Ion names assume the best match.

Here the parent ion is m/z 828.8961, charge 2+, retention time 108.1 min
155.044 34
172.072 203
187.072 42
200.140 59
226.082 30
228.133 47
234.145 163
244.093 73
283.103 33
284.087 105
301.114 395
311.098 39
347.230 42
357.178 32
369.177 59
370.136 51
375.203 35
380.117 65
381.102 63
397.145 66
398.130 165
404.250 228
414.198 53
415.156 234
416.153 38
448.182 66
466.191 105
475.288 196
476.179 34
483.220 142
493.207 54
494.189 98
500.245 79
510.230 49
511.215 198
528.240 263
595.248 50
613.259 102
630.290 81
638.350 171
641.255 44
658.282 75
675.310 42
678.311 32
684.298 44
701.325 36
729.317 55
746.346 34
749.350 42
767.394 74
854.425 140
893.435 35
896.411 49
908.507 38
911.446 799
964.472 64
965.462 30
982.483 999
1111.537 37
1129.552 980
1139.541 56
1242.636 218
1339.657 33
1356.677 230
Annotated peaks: 234.145 -> y2 +SK, 347.230 -> y3 +L, 404.250 -> y4 +G, 475.288 -> y5 +A, 638.350 -> y6 +Y, 767.394 -> y7 +E, 854.425 -> y8 +S, 911.446 -> y9 +G, 982.483 -> y10 +A, 1129.552 -> y11 +F, 1242.636 -> y12 +L, 1356.677 -> y13 +N, 172.072 -> b2 +NG, 301.114 -> b3 +E, 415.156 -> b4 +N, 528.240 -> b5 +L, 675.310 -> b6 +F, 746.346 -> b7 +A, 893.435 -> y9-H2O, 964.472 -> y10-H2O, 965.462 -> y10-NH3, 1111.537 -> y11-H2O, 1339.657 -> y13-NH3, 155.044 -> b2-NH3, 283.103 -> b3-H2O, 284.087 -> b3-NH3, 397.145 -> b4-H2O, 398.130 -> b4-NH3, 510.230 -> b5-H2O, 511.215 -> b5-NH3, 658.282 -> b6-NH3, 729.317 -> b7-NH3, 500.245 -> a5, 187.072 -> int GE, 200.140 -> int NL-CO, 226.082 -> int EN-H2O, 228.133 -> int NL, 244.093 -> int EN, 357.178 -> int ENL, 375.203 -> int NLF, 414.198 -> int GENL
Leading candidate: NGENLFAGSEYAGLSK 0.99
Modifications: none
Elemental formula: C72H109N19O26
Monoisotopic mass: 1655.7791 Da
Matched intensity: 83%
Bonds covered: 13 of 15
Protein: Glutamine synthetase (glnA, O66514)
Taxon: Aquifex aeolicus
Observed mass: 1655.778 Da

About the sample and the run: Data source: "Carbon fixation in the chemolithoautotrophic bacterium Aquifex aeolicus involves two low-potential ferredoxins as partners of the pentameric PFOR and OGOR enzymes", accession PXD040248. Sample from Aquifex aeolicus. The sample: strain: VF5; material: cells; medium: SME mineral medium with thiosulfate under H2/CO2; time: late exponential phase; extract: total protein extract (5% SDS), S-Trap digestion. The digesting enzyme was trypsin. The spectra come from Q Exactive, and fragmentation was by HCD.